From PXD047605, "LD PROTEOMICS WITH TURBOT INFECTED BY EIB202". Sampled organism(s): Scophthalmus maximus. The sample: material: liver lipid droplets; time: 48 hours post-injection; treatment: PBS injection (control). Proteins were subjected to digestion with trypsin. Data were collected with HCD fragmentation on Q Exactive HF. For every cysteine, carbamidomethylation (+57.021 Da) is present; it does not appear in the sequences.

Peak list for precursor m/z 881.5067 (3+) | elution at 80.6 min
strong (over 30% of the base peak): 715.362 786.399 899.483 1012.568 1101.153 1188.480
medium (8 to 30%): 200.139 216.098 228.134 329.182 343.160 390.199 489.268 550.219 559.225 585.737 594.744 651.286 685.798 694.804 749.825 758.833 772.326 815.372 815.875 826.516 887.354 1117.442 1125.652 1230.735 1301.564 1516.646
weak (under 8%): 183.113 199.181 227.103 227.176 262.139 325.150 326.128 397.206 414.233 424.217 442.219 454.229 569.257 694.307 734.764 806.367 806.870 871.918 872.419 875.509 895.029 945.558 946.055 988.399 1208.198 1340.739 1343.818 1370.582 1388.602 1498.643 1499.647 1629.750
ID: QVDVPTLTGAFGILPAHVPTLQVLR
Estimated probability: 90%
Mods: none; Calculated mass: 2641.4956 Da; Precursor mass error: +1.0 ppm; Matched intensity: 18%; Cleavages seen: 8 of 24; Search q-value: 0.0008; Order not fixed by the main ion series: Q1-V2, P5-L7, G9-I13, P15-V18, P19-R25
Assigned peaks:
ion	m/z
a2	200.14
b2	228.13
b3-18	325.15
b3	343.16
b4-18	424.22
y7	826.52
p-18^3+	875.51
y17^2+	895.03
y18^2+	945.56
y18^2+ isotope	946.06
y21^2+	1101.15
y23^2+	1208.20
y11	1230.74
y12	1343.82